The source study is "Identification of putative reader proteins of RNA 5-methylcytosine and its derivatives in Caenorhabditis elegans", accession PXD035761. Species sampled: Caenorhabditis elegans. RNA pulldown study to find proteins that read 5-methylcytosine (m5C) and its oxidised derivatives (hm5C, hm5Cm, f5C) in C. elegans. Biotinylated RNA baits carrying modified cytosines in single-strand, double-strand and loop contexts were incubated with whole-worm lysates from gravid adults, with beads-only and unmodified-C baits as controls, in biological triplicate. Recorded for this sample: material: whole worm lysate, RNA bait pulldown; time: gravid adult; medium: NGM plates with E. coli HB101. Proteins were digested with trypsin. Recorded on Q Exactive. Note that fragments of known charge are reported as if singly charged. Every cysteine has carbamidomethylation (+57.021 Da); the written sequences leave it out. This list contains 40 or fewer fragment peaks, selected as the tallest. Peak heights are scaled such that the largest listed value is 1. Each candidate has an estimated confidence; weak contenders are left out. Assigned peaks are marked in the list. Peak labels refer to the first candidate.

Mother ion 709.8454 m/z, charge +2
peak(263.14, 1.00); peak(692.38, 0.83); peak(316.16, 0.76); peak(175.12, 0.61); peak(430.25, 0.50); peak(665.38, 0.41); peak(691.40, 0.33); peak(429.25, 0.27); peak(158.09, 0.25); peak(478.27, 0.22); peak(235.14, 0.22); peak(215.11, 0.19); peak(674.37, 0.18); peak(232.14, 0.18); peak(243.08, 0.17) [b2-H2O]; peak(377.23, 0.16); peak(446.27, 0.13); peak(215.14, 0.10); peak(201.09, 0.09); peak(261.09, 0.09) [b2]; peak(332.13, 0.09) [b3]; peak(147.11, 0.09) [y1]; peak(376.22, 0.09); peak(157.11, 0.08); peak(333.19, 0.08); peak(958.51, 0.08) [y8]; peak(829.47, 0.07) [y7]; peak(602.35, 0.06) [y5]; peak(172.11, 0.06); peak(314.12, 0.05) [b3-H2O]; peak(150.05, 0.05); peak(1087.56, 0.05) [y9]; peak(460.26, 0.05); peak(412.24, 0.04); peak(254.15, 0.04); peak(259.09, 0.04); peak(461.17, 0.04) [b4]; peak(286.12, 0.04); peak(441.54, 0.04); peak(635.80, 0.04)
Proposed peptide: (+27.99)-MTAEEVQDQIVK, 30% / MT(+27.99)AEEVQDQIVK, 10% / another sequence or form, 60%
Same sequence; the site is what is uncertain.
Precursor neutral mass: 1417.676 Da